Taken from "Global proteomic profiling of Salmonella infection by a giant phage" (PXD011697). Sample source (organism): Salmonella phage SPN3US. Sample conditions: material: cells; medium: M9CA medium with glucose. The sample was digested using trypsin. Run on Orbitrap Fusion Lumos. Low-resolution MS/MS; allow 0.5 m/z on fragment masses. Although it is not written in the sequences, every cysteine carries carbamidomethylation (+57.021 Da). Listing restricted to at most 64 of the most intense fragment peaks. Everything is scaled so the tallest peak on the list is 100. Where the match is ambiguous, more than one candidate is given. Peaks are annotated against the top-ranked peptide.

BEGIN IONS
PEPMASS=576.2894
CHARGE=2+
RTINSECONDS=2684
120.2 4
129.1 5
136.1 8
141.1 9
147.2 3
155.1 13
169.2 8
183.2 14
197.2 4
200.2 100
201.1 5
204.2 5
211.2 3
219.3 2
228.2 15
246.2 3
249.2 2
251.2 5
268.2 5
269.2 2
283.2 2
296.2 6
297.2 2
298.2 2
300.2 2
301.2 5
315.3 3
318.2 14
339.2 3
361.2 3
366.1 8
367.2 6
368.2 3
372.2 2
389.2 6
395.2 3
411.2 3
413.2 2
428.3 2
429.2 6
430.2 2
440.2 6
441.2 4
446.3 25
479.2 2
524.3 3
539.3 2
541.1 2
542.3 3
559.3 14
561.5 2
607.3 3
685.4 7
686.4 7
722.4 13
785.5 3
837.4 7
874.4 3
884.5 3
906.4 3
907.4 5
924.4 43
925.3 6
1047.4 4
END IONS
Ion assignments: y(1) +K 147.2; y(2) +G 204.2; y(3) +N 318.2; y(4) +A 389.2; y(5) +G 446.3; y(6) +L 559.3; y(7) +Y 722.4; y(8) +D 837.4; y(9) +S 924.4; b(2) +NI 228.2; b(3) +S 315.3; b(4) +D 430.2; y(1)-H2O 129.1; y(3)-H2O 300.2; y(3)-NH3 301.2; y(4)-NH3 372.2; y(5)-NH3 429.2; y(6)-NH3 542.3; y(9)-H2O 906.4; b(2)-NH3 211.2; b(4)-NH3 413.2; a(2) 200.2; immonium Y 136.1; y(9) 13C 925.3
ID: NISDYLGANGK (prob. 99%)
Modifications: none; Elemental formula: C49H78N14O18; Calculated monoisotopic mass: 1150.5619 Da; Precursor mass error: +2.1 ppm; Explained intensity: 63%; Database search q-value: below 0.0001; Measured neutral mass: 1150.564 Da; Order not fixed by the main ion series: N1-I2